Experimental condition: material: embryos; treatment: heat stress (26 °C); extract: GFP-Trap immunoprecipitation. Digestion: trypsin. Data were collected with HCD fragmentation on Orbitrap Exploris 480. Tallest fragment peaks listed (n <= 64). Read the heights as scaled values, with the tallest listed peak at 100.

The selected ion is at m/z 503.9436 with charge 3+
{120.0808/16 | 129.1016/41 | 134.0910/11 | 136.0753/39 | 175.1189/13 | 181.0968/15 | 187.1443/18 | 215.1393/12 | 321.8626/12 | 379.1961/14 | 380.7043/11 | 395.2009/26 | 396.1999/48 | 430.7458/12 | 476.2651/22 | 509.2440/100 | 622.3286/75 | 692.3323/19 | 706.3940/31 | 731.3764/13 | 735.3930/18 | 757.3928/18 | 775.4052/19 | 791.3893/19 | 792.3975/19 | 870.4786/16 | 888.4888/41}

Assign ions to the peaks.
175.1189 is y1 +R, 395.2009 is y3 +GY, 509.2440 is y4 +N, 622.3286 is y5 +I, 476.2651 is b4, 775.4052 is b7 +PTT, 888.4888 is b8 +I, 757.3928 is b7-H2O, 379.1961 is b7-H2O(2+), 870.4786 is b8-H2O, 187.1443 is internal TI-CO, 215.1393 is internal TI, 136.0753 is immonium Y

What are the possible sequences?
#1 [Gln->pyro-Glu]-QKVHPTTIINGYR, probability 99%

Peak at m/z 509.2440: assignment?
Peak m/z 509.2440 -> y4: the last 4 residues (NGYR), charge 1+.

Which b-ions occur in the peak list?
b4, b7 and b8.